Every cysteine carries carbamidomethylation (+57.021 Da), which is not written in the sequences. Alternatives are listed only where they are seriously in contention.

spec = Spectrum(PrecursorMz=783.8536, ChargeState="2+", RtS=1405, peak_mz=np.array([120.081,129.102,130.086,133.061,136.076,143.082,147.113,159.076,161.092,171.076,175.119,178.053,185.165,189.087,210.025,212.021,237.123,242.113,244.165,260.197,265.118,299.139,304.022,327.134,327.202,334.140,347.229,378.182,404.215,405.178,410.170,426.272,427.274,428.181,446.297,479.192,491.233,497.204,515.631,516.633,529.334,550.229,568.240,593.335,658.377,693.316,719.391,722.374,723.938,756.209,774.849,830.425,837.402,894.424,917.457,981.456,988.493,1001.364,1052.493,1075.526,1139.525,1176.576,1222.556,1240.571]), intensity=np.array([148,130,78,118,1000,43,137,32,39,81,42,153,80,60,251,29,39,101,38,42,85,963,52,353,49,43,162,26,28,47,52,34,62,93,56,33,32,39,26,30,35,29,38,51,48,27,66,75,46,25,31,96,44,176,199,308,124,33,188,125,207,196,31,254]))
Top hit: YYTSASGDEM[+15.9949]VSLK, probability 0.99
Modifications: oxidation on M10 | Calculated mass: 1565.6919 Da | Precursor error: +0.5 ppm | Matched intensity: 78% | Cleavages seen: 12 of 13 | Protein match: Heat shock protein HSP 90-alpha (HSP90AA1, P07900) | Residues: 465-478 | Protein's organism: Homo sapiens
Labelled peaks: 129.10 y1-H2O | 130.09 y1-NH3 | 136.08 Y immonium | 147.11 y1 | 159.08 int. SA | 161.09 int. TS-CO | 171.08 int. TS-H2O | 189.09 int. TS | 237.12 int. YT-CO | 260.20 y2 | 265.12 int. YT | 299.14 a2 | 327.13 b2 | 334.14 int. M[+15.9949]VS | 347.23 y3 | 410.17 b3-H2O | 428.18 b3 | 446.30 y4 | 491.23 y9^2+ | 497.20 b4-H2O | 529.33 y5-CH4SO | 568.24 b5-H2O | 593.34 y5 | 658.38 y6-CH4SO | 693.32 y13-H2O^2+ | 722.37 y6 | 774.85 parent-H2O^2+ | 830.43 y8-CH4SO | 837.40 y7 | 894.42 y8 | 917.46 y9-CH4SO | 981.46 y9 | 988.49 y10-CH4SO | 1052.49 y10 | 1075.53 y11-CH4SO | 1139.53 y11 | 1176.58 y12-CH4SO | 1222.56 y12-H2O | 1240.57 y12

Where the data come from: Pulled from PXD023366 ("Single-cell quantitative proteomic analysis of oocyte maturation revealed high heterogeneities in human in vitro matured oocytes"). Sample: Homo sapiens. Experimental condition: material: oocyte (single cell); time: metaphase II; treatment: in vitro maturation. The digest was prepared with trypsin. Mass spectrometer Q Exactive HF, fragmentation HCD.